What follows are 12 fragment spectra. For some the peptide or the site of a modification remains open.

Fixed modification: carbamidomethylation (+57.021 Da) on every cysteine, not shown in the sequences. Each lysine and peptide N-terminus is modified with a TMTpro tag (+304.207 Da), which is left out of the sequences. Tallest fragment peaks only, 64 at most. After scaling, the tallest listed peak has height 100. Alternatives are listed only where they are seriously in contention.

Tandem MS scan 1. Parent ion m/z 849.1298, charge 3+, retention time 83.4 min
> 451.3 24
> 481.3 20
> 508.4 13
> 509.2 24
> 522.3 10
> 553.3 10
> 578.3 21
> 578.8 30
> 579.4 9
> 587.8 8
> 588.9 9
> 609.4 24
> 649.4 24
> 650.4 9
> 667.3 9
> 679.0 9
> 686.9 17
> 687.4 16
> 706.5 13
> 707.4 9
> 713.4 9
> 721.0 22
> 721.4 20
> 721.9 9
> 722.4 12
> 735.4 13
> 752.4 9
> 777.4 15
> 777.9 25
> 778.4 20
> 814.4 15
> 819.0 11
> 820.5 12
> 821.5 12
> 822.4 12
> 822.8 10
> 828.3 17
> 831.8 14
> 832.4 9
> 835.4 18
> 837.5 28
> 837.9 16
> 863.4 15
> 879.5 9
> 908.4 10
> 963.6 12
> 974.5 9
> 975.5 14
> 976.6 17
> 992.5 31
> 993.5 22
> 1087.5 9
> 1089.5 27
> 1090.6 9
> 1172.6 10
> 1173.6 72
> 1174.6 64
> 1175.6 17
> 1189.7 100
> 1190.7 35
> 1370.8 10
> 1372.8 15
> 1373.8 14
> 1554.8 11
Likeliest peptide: NTFYETLPVAIN(deam)GNGPTK (medium); alternatively NTFYETLPVAINGN(deam)GPTK (very low)
The fragments leave the site open.
Protein's organism: Homo sapiens
Identified fragments (first sequence):
ion	m/z
y1	451.3
y8++	553.3
y9++	588.9
y3	649.4
b3	667.3
y11++	686.9
y4	706.5
b10++	721.0
b11++	777.9
y5	820.5
b12++	835.4
b13++	863.4
y7-H2O	974.5
y7-NH3	975.5
y7	992.5
y7 13C	993.5
y8-H2O	1087.5
b7	1173.6
b7 13C	1174.6
y11	1372.8
y11 13C	1373.8

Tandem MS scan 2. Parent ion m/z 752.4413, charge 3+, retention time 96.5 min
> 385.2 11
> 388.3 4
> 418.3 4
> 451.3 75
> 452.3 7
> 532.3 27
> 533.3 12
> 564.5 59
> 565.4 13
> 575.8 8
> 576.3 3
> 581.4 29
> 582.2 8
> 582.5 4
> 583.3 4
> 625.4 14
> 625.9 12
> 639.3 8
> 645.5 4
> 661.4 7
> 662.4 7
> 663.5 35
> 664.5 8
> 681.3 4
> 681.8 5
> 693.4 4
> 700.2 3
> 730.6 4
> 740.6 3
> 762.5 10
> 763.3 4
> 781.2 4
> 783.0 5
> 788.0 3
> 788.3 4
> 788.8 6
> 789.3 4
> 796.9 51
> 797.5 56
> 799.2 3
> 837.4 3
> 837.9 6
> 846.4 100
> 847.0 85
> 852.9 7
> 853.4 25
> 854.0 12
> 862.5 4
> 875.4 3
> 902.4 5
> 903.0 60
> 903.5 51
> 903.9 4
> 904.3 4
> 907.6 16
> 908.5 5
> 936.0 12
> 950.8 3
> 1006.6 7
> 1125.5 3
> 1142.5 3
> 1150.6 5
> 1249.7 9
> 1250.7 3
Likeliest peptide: IFQTLN(deam)GAVDEVVLK (high)
Protein's organism: Homo sapiens
Identified fragments:
ion	m/z
b1	418.3
y1	451.3
y1 13C	452.3
y2	564.5
b8++	575.8
b9++	625.4
y3-H2O	645.5
y3	663.5
y3 13C	664.5
b3	693.4
y4	762.5
y4 13C	763.3
b12-H2O++	788.0
b12++	796.9
b13++ or y13++	846.4
b14++	903.0
b5	907.6
b5 13C	908.5
y6	1006.6
b8	1150.6
b9	1249.7
b9 13C	1250.7

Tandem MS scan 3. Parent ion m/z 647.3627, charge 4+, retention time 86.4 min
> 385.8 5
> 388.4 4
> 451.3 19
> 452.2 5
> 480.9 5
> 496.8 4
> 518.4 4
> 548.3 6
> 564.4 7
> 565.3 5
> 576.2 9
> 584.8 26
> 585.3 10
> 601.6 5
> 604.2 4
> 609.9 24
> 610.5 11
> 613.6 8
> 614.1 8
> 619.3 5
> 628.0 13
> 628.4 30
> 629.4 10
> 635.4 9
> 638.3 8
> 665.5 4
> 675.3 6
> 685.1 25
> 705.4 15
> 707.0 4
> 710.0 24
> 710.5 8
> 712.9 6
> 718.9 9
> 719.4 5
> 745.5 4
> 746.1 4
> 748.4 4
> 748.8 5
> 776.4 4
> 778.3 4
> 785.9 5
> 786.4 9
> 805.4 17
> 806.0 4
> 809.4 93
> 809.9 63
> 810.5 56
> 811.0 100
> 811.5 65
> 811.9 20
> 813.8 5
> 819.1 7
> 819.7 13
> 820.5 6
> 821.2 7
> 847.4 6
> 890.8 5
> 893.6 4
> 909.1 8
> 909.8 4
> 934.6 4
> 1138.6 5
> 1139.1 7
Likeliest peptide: ASLEAAIADAEQRGELAIK with a sodium ion in place of a proton (+21.982 Da); the site is not settled (fairly high)
Protein's organism: Homo sapiens
Identified fragments:
ion	m/z
y1	451.3
y1 13C	452.2
a3	548.3
y2	564.4
b9++	584.8
y8++	609.9
y15+++	628.4
y3	635.4
b11++	685.1
b4	705.4
y10++	710.0
b5	776.4
b6	847.4
y6	934.6

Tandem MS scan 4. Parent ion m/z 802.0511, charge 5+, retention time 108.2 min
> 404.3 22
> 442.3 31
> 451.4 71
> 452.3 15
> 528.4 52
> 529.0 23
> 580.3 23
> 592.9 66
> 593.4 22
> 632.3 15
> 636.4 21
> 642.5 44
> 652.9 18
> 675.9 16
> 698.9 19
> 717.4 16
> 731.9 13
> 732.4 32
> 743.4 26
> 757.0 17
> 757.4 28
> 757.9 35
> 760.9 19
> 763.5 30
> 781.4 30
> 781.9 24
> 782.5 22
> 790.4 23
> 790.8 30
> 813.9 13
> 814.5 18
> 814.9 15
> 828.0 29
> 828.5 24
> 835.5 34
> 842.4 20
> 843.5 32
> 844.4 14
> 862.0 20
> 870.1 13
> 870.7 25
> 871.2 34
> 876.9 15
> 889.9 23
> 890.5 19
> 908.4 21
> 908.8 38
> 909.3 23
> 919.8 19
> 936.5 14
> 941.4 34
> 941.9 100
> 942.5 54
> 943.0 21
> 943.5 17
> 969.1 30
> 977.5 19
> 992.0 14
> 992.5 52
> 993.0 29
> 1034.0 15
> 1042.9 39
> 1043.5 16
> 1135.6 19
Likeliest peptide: SGFEPASLKEEVGEEAIVELVEN(deam)GKK (medium)
Identified fragments:
ion	m/z
y2++	442.3
y1	451.4
y1 13C	452.3
y4++	528.4
y5++	592.9
y6++	642.5
b9++ or y8++	763.5
b10++ or y17+++	828.0
b12++	941.9
y13++	1034.0

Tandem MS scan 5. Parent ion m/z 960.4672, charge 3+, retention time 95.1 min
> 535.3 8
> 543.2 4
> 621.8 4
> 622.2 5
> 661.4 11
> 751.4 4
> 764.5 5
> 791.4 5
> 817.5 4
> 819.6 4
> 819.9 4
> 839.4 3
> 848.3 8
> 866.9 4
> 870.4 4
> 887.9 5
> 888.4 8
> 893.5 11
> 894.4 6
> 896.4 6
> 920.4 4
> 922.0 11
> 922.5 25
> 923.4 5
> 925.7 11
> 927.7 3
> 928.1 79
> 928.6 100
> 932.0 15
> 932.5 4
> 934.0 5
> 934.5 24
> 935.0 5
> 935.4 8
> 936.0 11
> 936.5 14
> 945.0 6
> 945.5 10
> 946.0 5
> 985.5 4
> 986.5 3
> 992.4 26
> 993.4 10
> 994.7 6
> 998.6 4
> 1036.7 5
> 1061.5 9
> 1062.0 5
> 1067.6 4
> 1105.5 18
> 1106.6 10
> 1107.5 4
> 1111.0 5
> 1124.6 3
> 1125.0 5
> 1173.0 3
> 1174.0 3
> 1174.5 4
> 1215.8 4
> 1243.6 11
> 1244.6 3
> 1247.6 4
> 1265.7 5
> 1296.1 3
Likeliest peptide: TSS(ph)VPEYVYNLHLVENDFVGGR (low); alternatively TS(ph)SVPEYVYNLHLVENDFVGGR (very low); alternatively T(ph)SSVPEYVYNLHLVENDFVGGR (very low); alternatively TSSVPEY(ph)VYNLHLVENDFVGGR (very low)
The fragments leave the site open.
Protein's organism: Homo sapiens
Identified fragments (first sequence):
ion	m/z
y5	535.3
y11++	621.8
b4-H3PO4	661.4
y7	764.5
y8	893.5
y8 13C	894.4
precursor-H3PO4+++	928.1
b14-H3PO4++	945.5
b6	985.5
y9	992.4
y9 13C	993.4
y18++	1061.5
y10	1105.5
y10 13C	1106.6
b17++	1173.0
b8	1247.6
b19++	1296.1

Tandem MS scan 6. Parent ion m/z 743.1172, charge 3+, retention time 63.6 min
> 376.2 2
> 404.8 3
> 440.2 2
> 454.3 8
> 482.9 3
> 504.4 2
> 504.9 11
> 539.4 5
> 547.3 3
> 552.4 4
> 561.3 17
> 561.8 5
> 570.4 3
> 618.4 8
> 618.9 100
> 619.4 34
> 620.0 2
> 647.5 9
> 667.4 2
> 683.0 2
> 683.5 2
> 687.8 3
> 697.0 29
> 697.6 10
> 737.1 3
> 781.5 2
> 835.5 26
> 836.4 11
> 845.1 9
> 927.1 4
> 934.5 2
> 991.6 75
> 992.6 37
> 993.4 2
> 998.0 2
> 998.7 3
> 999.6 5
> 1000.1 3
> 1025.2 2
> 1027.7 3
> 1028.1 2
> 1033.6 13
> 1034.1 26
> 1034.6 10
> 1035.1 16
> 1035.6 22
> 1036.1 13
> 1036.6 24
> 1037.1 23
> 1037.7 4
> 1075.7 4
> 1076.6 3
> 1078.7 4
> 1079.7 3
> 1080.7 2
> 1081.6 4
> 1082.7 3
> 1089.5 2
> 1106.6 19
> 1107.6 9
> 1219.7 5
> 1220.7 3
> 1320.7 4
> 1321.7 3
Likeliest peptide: AKVTLN(deam)GVPAQPLGPR (high)
Protein's organism: Homo sapiens
Identified fragments:
ion	m/z
b1	376.2
b2++	404.8
b3++	454.3
b4++	504.9
y5	539.4
b5++	561.3
b6++	618.9
b7++	647.5
y6	667.4
b8++	697.0
y8	835.5
y8 13C	836.4
b11++	845.1
y9	934.5
y10	991.6
y10 13C	992.6
y11	1106.6
y11 13C	1107.6
y12	1219.7
y12 13C	1220.7
y13	1320.7
y13 13C	1321.7

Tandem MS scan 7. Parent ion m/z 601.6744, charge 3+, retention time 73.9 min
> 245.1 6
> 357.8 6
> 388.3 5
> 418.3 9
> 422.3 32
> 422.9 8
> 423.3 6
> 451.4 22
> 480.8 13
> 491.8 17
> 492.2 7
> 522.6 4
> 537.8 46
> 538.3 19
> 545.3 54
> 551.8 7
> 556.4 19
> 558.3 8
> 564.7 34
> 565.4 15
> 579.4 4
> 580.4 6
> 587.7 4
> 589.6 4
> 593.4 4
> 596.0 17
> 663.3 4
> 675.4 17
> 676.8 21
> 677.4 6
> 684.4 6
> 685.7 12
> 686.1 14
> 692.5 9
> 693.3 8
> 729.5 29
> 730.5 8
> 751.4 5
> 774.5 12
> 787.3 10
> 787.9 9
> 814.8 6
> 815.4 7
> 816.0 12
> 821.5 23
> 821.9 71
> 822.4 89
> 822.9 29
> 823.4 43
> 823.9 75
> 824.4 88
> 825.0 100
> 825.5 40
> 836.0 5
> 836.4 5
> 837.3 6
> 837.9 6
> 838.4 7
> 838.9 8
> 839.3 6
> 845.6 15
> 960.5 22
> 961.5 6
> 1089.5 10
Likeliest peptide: none found

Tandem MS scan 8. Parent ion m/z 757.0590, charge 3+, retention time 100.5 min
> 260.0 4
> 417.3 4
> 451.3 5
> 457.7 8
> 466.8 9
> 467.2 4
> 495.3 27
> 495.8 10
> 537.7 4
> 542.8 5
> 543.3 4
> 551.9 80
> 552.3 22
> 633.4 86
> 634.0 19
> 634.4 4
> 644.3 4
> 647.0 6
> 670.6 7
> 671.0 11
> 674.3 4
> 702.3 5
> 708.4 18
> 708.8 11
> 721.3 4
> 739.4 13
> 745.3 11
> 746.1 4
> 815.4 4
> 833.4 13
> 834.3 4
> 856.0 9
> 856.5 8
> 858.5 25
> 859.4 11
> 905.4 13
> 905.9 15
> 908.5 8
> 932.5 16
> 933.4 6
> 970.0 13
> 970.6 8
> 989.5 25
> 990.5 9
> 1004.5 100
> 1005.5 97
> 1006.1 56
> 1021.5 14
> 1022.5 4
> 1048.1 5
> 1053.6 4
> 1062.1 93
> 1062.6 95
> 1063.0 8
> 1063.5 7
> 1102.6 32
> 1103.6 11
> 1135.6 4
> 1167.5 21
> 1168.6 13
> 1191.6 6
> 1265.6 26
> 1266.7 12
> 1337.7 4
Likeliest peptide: LDN(deam)GQVGLYPANYVEAIQ (fairly high); alternatively LDNGQ(deam)VGLYPANYVEAIQ (very low)
The fragments leave the site open.
Protein's organism: Homo sapiens
Identified fragments (first sequence):
ion	m/z
b6++	466.8
b7++	495.3
b8++	551.9
b9++	633.4
b11-H2O++	708.4
b5-H2O	815.4
b5	833.4
b5 13C	834.3
b13++	856.0
b14++	905.9
b6	932.5
b6 13C	933.4
b15++	970.0
b7	989.5
b7 13C	990.5
y9	1004.5
b17++	1062.1
b8	1102.6
b8 13C	1103.6
y10	1167.5
y10 13C	1168.6
b9	1265.6
b9 13C	1266.7
y12	1337.7

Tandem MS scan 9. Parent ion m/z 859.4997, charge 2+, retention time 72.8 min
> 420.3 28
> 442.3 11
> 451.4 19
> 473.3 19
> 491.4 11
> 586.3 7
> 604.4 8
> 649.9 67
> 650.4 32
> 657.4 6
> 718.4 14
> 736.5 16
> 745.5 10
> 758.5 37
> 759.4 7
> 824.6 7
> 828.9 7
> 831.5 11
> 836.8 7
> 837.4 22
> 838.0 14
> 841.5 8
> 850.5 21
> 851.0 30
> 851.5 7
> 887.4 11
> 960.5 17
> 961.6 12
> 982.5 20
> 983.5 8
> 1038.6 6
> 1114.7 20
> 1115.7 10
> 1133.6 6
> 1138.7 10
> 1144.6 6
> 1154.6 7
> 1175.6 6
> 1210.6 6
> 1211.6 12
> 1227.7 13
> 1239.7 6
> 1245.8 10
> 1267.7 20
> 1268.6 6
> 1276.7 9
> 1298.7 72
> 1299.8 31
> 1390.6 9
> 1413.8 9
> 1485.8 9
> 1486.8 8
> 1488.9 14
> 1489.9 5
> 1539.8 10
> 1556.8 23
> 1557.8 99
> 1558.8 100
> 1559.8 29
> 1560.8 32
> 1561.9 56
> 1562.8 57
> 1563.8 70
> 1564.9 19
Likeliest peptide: unknown

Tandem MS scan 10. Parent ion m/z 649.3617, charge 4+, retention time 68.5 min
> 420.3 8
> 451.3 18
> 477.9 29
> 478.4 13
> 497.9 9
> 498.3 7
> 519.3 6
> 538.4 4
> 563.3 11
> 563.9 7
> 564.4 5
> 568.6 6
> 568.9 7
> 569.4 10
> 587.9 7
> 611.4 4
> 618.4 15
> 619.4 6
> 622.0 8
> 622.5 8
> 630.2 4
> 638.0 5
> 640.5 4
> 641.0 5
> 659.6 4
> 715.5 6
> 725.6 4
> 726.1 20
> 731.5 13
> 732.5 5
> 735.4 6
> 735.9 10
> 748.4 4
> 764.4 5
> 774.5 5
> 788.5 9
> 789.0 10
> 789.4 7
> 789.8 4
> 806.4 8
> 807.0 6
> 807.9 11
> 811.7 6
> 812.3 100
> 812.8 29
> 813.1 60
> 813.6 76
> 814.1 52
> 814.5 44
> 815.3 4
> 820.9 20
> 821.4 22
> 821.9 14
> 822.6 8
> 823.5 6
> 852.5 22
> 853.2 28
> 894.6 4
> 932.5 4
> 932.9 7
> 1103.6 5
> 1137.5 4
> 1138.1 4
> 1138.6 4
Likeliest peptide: DVVICPDASLEDAKK and a sodium ion in place of a proton (+21.982 Da), position not fixed by the fragments (low)
Identified fragments:
ion	m/z
b1	420.3
y1	451.3
y3++	477.9
b2	519.3
b8++	587.9
b3	618.4
b3 13C	619.4
y14+++	726.1
b4	731.5
b4 13C	732.5
b12-H2O++	812.3
b12++	820.9
y10++	852.5
y11++	932.5
b7	1103.6

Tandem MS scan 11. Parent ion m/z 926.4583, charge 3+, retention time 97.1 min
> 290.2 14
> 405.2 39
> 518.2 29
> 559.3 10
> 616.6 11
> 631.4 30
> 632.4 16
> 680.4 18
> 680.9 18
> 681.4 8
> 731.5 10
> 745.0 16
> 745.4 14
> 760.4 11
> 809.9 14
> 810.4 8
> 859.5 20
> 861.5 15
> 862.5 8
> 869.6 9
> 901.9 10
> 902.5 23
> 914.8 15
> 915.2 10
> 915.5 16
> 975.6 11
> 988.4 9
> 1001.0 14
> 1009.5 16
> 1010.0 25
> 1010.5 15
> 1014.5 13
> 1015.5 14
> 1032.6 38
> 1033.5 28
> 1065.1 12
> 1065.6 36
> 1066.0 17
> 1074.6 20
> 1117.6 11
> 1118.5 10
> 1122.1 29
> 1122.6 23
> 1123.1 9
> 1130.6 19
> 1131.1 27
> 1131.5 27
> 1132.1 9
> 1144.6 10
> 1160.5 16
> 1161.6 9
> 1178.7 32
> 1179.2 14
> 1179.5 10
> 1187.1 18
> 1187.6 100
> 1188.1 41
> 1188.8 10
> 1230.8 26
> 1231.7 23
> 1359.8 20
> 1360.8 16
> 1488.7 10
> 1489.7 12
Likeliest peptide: IAQLEEELEEEQGNTELIN(deam)DR (fairly high)
Protein's organism: Homo sapiens
Identified fragments:
ion	m/z
y2	290.2
y3	405.2
y4	518.2
y5	631.4
y5 13C	632.4
b10++	745.0
y6	760.4
b5	859.5
y7	861.5
y7 13C	862.5
y8	975.6
b15++	1009.5
y9-H2O	1014.5
y9-NH3 or y17-H2O++	1015.5
y9	1032.6
y9 13C	1033.5
b16-H2O++	1065.1
b7	1117.6
b17++	1130.6
y10	1160.5
y10 13C	1161.6
b18++	1187.6
b8	1230.8
b8 13C	1231.7
b9	1359.8
b9 13C	1360.8
b10	1488.7
b10 13C	1489.7

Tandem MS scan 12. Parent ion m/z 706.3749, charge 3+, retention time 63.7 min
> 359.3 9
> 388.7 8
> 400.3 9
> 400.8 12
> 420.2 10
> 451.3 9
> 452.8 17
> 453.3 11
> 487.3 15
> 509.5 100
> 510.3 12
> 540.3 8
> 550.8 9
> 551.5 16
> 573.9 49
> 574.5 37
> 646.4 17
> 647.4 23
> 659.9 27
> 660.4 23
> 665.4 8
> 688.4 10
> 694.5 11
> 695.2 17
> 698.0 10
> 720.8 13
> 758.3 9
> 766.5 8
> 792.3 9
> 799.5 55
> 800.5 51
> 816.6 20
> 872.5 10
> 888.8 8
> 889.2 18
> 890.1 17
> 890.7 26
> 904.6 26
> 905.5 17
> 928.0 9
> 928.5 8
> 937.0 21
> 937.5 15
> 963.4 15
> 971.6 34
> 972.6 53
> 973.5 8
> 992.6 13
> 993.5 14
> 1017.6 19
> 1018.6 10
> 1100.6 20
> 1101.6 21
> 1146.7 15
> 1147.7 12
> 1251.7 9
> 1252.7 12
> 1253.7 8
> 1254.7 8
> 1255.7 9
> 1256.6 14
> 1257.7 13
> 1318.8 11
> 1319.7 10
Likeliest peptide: TLQEQLEN(deam)GPNTQLAR (low)
Identified fragments:
ion	m/z
y3	359.3
y7++	400.3
y4	487.3
b6++	509.5
y10++	550.8
b7++	573.9
b3	647.4
b9++	659.9
y7	799.5
b5	904.6
b5 13C	905.5
y9	971.6
b6	1017.6
b6 13C	1018.6
y10	1100.6
b7	1146.7
b7 13C	1147.7
b9	1318.8
b9 13C	1319.7

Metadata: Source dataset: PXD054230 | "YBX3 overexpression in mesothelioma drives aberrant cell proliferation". Species sampled: Homo sapiens. The sample: material: cultured cells; mixed conditions: mesothelioma patient-derived cell lines 7T, 8T, 13T and healthy primary control cells. Protease for the digest: trypsin. Instrument: Orbitrap Fusion Lumos (fragmentation by CID). Fragment tolerance: 0.5 m/z.